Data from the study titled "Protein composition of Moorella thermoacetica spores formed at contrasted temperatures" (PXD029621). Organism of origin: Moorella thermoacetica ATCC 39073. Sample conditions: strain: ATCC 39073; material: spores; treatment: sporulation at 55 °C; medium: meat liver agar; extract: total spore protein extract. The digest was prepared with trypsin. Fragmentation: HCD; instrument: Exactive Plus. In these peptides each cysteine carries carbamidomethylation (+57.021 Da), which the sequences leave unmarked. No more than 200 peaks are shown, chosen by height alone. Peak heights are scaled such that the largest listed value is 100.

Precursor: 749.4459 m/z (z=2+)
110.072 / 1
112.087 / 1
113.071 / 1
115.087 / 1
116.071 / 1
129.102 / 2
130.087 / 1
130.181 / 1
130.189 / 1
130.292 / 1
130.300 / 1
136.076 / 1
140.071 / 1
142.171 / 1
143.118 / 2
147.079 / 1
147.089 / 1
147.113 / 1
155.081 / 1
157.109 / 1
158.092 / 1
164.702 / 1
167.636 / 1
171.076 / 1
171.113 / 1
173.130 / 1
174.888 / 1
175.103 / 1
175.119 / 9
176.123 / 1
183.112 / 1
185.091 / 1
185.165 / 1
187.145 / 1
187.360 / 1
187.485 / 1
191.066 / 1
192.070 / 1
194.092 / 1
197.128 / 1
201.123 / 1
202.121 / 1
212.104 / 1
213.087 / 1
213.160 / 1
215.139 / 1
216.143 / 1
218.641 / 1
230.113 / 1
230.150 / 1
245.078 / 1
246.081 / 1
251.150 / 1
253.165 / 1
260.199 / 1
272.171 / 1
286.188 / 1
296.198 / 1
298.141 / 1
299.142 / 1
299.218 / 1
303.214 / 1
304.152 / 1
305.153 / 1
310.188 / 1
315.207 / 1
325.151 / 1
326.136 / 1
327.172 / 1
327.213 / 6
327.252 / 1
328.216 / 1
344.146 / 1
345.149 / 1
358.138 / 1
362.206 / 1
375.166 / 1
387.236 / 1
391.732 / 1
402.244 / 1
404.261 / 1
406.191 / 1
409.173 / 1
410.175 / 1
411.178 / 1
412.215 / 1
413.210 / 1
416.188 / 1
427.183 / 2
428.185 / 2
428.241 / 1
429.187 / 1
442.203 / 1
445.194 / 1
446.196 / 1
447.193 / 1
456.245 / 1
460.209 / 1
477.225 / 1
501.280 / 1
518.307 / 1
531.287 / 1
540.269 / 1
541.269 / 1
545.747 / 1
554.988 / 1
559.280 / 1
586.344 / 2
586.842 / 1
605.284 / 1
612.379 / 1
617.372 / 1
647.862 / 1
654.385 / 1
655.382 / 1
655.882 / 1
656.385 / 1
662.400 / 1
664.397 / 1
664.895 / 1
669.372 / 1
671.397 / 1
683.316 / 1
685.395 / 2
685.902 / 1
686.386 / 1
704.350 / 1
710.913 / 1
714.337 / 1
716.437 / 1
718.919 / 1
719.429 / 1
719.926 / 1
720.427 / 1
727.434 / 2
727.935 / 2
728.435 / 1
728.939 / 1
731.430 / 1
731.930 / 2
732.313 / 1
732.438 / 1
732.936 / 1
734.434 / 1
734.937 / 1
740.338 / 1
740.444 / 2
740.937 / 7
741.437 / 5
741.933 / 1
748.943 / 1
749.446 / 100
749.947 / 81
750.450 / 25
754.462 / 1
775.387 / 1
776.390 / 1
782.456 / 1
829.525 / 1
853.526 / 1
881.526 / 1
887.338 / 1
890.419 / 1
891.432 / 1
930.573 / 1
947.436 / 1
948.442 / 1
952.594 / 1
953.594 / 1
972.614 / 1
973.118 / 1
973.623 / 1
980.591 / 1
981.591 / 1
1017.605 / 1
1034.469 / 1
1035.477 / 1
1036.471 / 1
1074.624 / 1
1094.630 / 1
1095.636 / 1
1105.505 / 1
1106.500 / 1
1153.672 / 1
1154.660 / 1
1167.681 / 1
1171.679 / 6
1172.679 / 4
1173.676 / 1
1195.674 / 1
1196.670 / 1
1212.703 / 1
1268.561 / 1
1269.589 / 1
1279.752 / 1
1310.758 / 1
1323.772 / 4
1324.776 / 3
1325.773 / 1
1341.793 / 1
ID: GIRPGSTLVVNTKR
Est. probability: 0.99
Other possibilities: n/a
Modified residues: none
Precursor error: -1.0 ppm
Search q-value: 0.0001
Stretches of unproven order: G1-I2
Fragment annotation: R-NH3 immonium (112.087), a2 (143.118), internal PG (155.081), y1-H2O (157.109), y1-NH3 (158.092), b2 (171.113), y1 (175.119), y1 isotope (176.123), internal LV-CO (185.165), internal TL-CO (187.145), internal TL-H2O (197.128), internal LV (213.160), internal TL (215.139), internal TK (230.150), y2-NH3 (286.188), a3 (299.218), y2 (303.214), b3-NH3 (310.188), b3 (327.213), b3 isotope (328.216), y3-NH3 (387.236), b8^2 (391.732), y3 (404.261), internal PGSTL (456.245), y4-NH3 (501.280), y4 (518.307), y11^2 (586.344), y11^2 isotope (586.842), y5 (617.372), y12-NH3^2 (655.882), y12-NH3^2 isotope (656.385), y12^2 (664.397), y12^2 isotope (664.895), b7 (669.372), y6 (716.437), precursor-H2O^2 (740.444), precursor-NH3^2 (740.937), precursor-NH3^2 isotope (741.437), precursor-NH3^2 2nd isotope (741.933), precursor^2 (749.446), precursor^2 isotope (749.947), precursor^2 2nd isotope (750.450), a8 (754.462), b8 (782.456), y7 (829.525), a9 (853.526), b9 (881.526), y8 (930.573), a10 (952.594), a10 isotope (953.594), b10 (980.591), b10 isotope (981.591), y9 (1017.605), y10 (1074.624), b11 (1094.630), b11 isotope (1095.636), y11-H2O (1153.672), y11-NH3 (1154.660), a12 (1167.681), y11 (1171.679), y11 isotope (1172.679), y11 2nd isotope (1173.676), b12 (1195.674), b12 isotope (1196.670), y12-NH3 (1310.758), b13 (1323.772), b13 isotope (1324.776), b13 2nd isotope (1325.773)